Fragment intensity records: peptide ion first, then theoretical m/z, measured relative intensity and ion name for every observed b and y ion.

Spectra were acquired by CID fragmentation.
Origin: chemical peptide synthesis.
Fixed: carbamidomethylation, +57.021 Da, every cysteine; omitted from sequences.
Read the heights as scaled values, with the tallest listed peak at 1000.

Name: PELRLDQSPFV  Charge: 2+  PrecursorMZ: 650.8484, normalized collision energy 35
227.103	50 <b2>
265.155	100 <y2>
340.187	100 <b3>
362.207	450 <y3>
426.732	100 <b7^2>
449.239	200 <y4>
470.248	150 <b8^2>
481.259	100 <y8^2>
496.288	150 <b4>
518.775	500 <b9^2>
537.801	450 <y9^2>
577.298	250 <y5>
592.309	700 <b10^2>
602.322	100 <y10^2>
609.372	200 <b5>
724.399	300 <b6>
852.457	550 <b7>
939.489	1000 <b8>
961.510	50 <y8>
1074.594	150 <y9>

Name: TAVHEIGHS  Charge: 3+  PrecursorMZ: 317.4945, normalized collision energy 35
173.092	120 <b2>
269.635	10 <b5^2>
300.130	40 <y3>
340.162	30 <y6^2>
389.696	1000 <y7^2>
409.219	20 <b4>
423.217	40 <b8^2>
425.214	260 <y8^2>
542.257	20 <y5>

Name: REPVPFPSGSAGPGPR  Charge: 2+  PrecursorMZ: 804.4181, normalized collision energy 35
272.172	40 <y2>
286.151	120 <b2>
329.193	10 <y3>
383.204	30 <b3>
393.199	20 <y9^2>
426.246	40 <y4>
441.725	50 <y10^2>
482.272	170 <b4>
483.267	90 <y5>
484.253	30 <b9^2>
515.259	40 <y11^2>
527.769	40 <b10^2>
554.305	50 <y6>
563.786	20 <y12^2>
579.325	30 <b5>
591.799	20 <b12^2>
613.320	50 <y13^2>
640.325	40 <b13^2>
641.337	20 <y7>
661.846	20 <y14^2>
668.836	50 <b14^2>
698.358	150 <y8>
717.362	50 <b15^2>
726.393	220 <b6>
785.390	80 <y9>
823.446	20 <b7>
882.443	260 <y10>
910.478	50 <b8>
967.500	50 <b9>
1029.511	40 <y11>
1054.532	50 <b10>
1125.569	90 <b11>
1126.564	580 <y12>
1182.590	210 <b12>
1225.632	40 <y13>
1322.685	1000 <y14>
1336.664	110 <b14>
1433.717	170 <b15>
1451.728	240 <y15>

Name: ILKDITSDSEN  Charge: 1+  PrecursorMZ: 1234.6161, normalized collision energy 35
470.297	70 <b4>
551.194	10 <y5>
583.381	200 <b5>
652.242	50 <y6>
684.429	190 <b6>
765.326	70 <y7>
771.461	140 <b7>
880.353	30 <y8>
886.488	620 <b8>
973.520	270 <b9>
1008.448	270 <y9>
1102.563	1000 <b10>
1121.532	50 <y10>

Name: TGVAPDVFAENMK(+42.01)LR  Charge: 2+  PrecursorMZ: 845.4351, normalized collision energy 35
258.145	40 <b3>
288.203	30 <y2>
329.182	90 <b4>
458.309	80 <y3>
541.262	40 <b6>
575.308	20 <y9^2>
589.349	70 <y4>
640.330	160 <b7>
681.348	1000 <y11^2>
703.392	150 <y5>
716.866	620 <y12^2>
766.401	30 <y13^2>
787.398	110 <b8>
794.911	10 <y14^2>
832.435	180 <y6>
858.436	20 <b9>
903.472	330 <y7>
987.478	60 <b10>
1050.540	640 <y8>
1101.521	20 <b11>
1149.609	90 <y9>
1232.562	40 <b12>
1264.635	40 <y10>
1361.688	750 <y11>
1402.667	30 <b13>
1432.725	50 <y12>
1515.751	40 <b14>

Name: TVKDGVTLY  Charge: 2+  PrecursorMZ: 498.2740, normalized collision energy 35
182.081	450 <y1>
201.123	250 <b2>
295.165	200 <y2>
329.218	50 <b3>
351.195	20 <b7^2>
396.213	140 <y3>
407.737	390 <b8^2>
444.245	30 <b4>
447.750	10 <y8^2>
501.267	10 <b5>
552.303	20 <y5>
600.335	240 <b6>
667.330	80 <y6>
701.383	360 <b7>
795.425	920 <y7>
814.467	1000 <b8>

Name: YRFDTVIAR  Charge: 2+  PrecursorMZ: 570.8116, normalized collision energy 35
175.119	120 <y1>
246.156	40 <y2>
320.172	160 <b2>
342.161	70 <b5^2>
359.240	70 <y3>
391.695	10 <b6^2>
411.229	10 <y7^2>
448.237	20 <b7^2>
458.309	110 <y4>
467.240	40 <b3>
489.280	80 <y8^2>
559.356	1000 <y5>
582.267	720 <b4>
674.383	180 <y6>
683.315	50 <b5>
782.383	220 <b6>
821.452	580 <y7>
895.467	270 <b7>
966.504	280 <b8>

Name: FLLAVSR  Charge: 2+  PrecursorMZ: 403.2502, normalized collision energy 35
261.160	480 <b2>
262.151	140 <y2>
273.174	30 <y5^2>
329.716	30 <y6^2>
361.219	140 <y3>
374.244	140 <b3>
432.257	280 <y4>
445.281	70 <b4>
544.349	40 <b5>
545.341	1000 <y5>
658.425	20 <y6>

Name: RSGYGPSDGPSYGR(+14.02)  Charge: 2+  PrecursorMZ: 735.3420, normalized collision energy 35
464.225	10 <b4>
521.247	20 <b5>
593.304	10 <y5>
613.775	10 <y12^2>
650.326	1000 <y6>
705.331	20 <b7>
820.358	1000 <b8>
877.380	20 <b9>
949.437	10 <y9>
1006.459	10 <y10>
1061.465	20 <b11>
1224.528	20 <b12>
1226.544	20 <y12>
1281.549	40 <b13>
1313.576	20 <y13>

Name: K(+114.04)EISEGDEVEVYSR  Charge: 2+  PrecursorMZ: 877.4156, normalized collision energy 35
262.151	40 <y2>
372.188	180 <b2>
425.214	380 <y3>
485.272	460 <b3>
524.283	320 <y4>
572.304	110 <b4>
635.283	30 <y11^2>
653.325	410 <y5>
665.312	30 <b11^2>
701.346	290 <b5>
752.394	210 <y6>
758.368	50 <b6>
881.436	50 <y7>
996.463	110 <y8>
1002.437	80 <b8>
1053.485	800 <y9>
1101.506	210 <b9>
1182.527	310 <y10>
1230.548	170 <b10>
1269.559	1000 <y11>
1329.617	360 <b11>
1382.643	610 <y12>
1492.680	100 <b12>
1511.686	50 <y13>
1579.712	30 <b13>

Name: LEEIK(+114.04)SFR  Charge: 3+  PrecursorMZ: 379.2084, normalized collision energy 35
175.119	120 <y1>
243.134	620 <b2>
322.187	170 <y2>
326.182	1000 <y4^2>
364.203	270 <b5^2>
372.177	190 <b3>
407.719	10 <b6^2>
409.219	820 <y3>
447.246	470 <y6^2>
481.253	10 <b7^2>
485.261	290 <b4>
511.767	970 <y7^2>
651.357	40 <y4>